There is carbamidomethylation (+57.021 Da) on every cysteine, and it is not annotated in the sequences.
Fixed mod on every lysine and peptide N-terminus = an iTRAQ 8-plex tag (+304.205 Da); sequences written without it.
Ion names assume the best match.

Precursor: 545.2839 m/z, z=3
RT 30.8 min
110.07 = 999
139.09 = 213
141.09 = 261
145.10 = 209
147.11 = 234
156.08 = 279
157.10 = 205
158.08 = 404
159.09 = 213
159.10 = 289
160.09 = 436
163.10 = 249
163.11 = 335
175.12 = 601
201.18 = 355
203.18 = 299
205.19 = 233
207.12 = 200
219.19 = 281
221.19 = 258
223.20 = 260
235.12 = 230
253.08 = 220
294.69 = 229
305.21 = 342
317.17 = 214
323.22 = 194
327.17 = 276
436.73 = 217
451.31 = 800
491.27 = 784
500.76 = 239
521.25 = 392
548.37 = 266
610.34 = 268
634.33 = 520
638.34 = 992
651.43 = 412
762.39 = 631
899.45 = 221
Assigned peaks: 175.12 y1 | 521.25 y4 | 634.33 y5 | 762.39 y6 | 899.45 y7 | 491.27 b2 | 638.34 b3 | 436.73 b5++ | 500.76 b6++ | 610.34 a3 | 207.12 internal PH-CO | 235.12 internal PH | 110.07 imm(H)
Candidate: GEFPHQISMQR
Certainty: confident
Modified residues: only the fixed ones
Calculated monoisotopic mass: 1632.8349 Da
Share of listed intensity explained: 44%
Cleavages seen: 7 of 10
From protein: Trypsin 3 (C7M84_020195, A0A3R7PD60)
Species: Penaeus vannamei
Neutral mass: 1632.830 Da
Specificity: one end was not made by the enzyme
Order not fixed by the main ion series: G1-E2, S8-Q10

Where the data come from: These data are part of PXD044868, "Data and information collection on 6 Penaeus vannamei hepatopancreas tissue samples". Species of origin: Penaeus vannamei. The sample: material: hepatopancreas; treatment: white spot syndrome virus infection; time: 12 h post infection. Enzymatic digestion was performed using trypsin. Measured on Q Exactive HF.